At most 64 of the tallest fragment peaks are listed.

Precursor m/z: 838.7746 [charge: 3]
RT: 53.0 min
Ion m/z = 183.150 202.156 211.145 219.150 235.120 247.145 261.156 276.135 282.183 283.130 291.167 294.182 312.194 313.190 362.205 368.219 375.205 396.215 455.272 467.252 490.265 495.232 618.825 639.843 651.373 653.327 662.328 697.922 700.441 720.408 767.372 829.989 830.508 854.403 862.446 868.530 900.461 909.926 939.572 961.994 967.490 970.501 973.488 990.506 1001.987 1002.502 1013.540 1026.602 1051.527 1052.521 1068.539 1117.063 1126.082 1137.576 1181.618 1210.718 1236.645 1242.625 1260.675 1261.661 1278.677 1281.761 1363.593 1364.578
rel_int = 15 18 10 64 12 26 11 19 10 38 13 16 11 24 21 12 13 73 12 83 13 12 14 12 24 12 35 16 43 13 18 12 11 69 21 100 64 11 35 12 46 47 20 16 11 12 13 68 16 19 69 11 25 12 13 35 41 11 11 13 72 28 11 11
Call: VFQSLPHENK[+56.0262]PLTLSNYQTNK (90%)
Mods: propionylation on K10
Monoisotopic mass: 2513.2914 Da
Explained intensity: 50%
Protein match: Cystatin-B (CSTB, P04080)
Residues: 69-89
Observed mass: 2513.302 Da
Fragment ions: 261.16: y2 | 362.21: y3 | 490.27: y4 | 653.33: y5 | 767.37: y6 | 854.40: y7 | 967.49: y8 | 1068.54: y9 | 1181.62: y10 | 1278.68: y11 | 639.84: y11++ | 970.50: y16++ | 247.15: b2 | 375.21: b3 | 1052.52: b9 | 1236.65: b10 | 618.83: b10++ | 1260.68: y11-H2O | 1261.66: y11-NH3 | 961.99: y16-NH3++ | 1126.08: y19-NH3++ | 396.22: b7-H2O++ | 219.15: a2 | 183.15: int LP-CO | 211.15: int LP | 235.12: int PH | 276.14: int FQ | 282.18: int K[+56.0262]P | 294.18: int PLT-H2O | 312.19: int PLT | 662.33: int PHENK[+56.0262]

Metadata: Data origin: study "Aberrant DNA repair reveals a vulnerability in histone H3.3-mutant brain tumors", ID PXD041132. Sample species: Homo sapiens. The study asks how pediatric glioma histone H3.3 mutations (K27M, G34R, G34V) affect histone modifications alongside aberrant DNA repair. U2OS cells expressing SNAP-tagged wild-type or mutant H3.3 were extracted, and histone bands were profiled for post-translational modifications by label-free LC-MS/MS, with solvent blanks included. Recorded for this sample: strain: U2OS; material: cells (histone gel bands from total extract). Proteins were subjected to digestion with trypsin. Fragment spectra were generated by HCD and measured on Q Exactive HF.